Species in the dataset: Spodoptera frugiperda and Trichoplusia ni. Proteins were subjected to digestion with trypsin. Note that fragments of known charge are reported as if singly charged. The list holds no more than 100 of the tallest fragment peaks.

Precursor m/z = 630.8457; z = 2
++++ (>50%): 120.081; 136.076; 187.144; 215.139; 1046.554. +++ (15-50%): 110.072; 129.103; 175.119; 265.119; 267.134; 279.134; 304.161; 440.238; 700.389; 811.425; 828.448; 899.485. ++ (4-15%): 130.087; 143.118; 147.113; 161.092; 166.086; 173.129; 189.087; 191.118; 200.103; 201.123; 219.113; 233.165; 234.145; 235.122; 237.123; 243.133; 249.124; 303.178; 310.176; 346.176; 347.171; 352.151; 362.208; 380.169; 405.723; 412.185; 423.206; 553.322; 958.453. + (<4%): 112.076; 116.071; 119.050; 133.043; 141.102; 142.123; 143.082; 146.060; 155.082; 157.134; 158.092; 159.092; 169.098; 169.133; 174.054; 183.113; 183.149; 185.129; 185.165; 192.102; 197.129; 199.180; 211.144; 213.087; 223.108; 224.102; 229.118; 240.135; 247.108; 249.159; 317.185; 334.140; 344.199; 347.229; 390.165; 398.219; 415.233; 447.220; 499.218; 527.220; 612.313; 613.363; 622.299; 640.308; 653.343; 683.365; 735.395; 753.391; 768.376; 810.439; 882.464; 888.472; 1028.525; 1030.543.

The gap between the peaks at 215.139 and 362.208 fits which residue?
The gap comes to 147.069. The residue that fits is phenylalanine (F), residue mass 147.068.

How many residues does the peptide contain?
Its length is 10 residues.

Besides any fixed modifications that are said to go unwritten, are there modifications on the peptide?
No modifications to list.

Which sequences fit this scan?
{"TLFAQFLHQR": "99%"}

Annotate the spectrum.
110.072: imm H, 120.081: imm F, 158.092: y(1)-NH3, 175.119: y(1), 187.144: a(2), 191.118: int. FA-CO, 197.129: b(2)-H2O, 200.103: int. AQ, 215.139: b(2), 219.113: int. FA, 303.178: y(2), 344.199: b(3)-H2O, 347.171: int. FAQ, 362.208: b(3), 398.219: int. FLH, 415.233: b(4)-H2O, 423.206: y(3)-NH3, 440.238: y(3), 553.322: y(4), 683.365: y(5)-NH3, 700.389: y(5), 811.425: y(6)-NH3, 828.448: y(6), 882.464: y(7)-NH3, 899.485: y(7), 1046.554: y(8)